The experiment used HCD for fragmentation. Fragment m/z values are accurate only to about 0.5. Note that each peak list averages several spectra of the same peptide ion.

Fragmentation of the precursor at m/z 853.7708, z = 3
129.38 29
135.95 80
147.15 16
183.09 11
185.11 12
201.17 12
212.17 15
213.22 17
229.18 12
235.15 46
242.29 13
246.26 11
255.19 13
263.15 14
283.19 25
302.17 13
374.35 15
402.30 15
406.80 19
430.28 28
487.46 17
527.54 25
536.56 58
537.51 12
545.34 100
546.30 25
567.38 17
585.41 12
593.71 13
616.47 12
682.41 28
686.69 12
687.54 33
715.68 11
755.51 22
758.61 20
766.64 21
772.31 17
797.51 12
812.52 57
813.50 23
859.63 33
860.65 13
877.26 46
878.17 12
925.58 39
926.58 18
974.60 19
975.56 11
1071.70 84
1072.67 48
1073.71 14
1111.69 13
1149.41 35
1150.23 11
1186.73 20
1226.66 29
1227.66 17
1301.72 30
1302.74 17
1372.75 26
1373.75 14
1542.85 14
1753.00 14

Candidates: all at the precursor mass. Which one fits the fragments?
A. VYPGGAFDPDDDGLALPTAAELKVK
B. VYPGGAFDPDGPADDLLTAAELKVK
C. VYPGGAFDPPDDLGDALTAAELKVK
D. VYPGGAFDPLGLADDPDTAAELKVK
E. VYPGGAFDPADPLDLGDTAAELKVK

Answer: D
b and y ions that find a matching peak: 15 for A, 15 for B, 15 for C, 24 for D and 19 for E.

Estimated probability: 0.99
Matched peaks: 147.15: y1+ | 246.26: y2+ | 374.35: y3+ | 487.46: y4+ | 616.47: y5+ | 687.54: y6+ | 758.61: y7+ | 859.63: y8+ | 430.28: y8++ | 974.60: y9+ | 1071.70: y10+ | 536.56: y10++ | 1186.73: y11+ | 1301.72: y12+ | 1372.75: y13+ | 1542.85: y15+ | 772.31: y15++ | 1753.00: y17+ | 877.26: y17++ | 1149.41: y23++ | 766.64: y23+++ | 263.15: b2+ | 545.34: b6+ | 925.58: y18-H2O++ | 235.15: a2+ | 585.41: b12-H2O++ or y17+++ | 546.30: b6+ iso1 | 860.65: y8+ iso1 | 975.56: y9+ iso1 | 1072.67: y10+ iso1 | 1302.74: y12+ iso1